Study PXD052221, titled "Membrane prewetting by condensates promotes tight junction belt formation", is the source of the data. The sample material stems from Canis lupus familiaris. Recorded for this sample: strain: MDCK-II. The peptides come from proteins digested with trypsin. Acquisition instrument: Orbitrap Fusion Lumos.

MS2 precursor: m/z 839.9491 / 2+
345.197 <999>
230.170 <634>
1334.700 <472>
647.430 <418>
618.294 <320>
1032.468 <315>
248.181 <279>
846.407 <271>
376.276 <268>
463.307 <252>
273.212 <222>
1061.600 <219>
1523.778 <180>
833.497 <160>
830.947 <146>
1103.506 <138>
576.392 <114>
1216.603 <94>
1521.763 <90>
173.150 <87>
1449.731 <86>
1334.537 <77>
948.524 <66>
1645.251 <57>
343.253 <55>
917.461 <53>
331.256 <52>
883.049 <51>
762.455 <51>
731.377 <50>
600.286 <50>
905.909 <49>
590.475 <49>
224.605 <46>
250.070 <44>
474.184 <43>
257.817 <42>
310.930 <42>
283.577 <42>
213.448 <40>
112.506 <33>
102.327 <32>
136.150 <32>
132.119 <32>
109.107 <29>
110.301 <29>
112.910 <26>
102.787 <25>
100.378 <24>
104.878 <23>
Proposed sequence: [TMT6plex]-N[Deamidated]GTDLDADALSK[TMT6plex] (confidence 0.99)
Chemical formula: C65[13C]8H121N15[15N]2O27
Explained intensity: 71%
Backbone bonds with an ion: 9 of 11
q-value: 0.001
From protein: Caspase-8 (CASP8, Q38JA9)
Measured neutral mass: 1677.884 Da
Fragment annotation:
230.170,intact tag
345.197,b1
376.276,y1
463.307,y2
576.392,y3
600.286,b4-H2O
618.294,b4
647.430,y4
731.377,b5
762.455,y5
830.947,precursor-H2O 2+
833.497,y6
846.407,b6
948.524,y7
1032.468,b8
1061.600,y8
1103.506,b9
1334.700,y11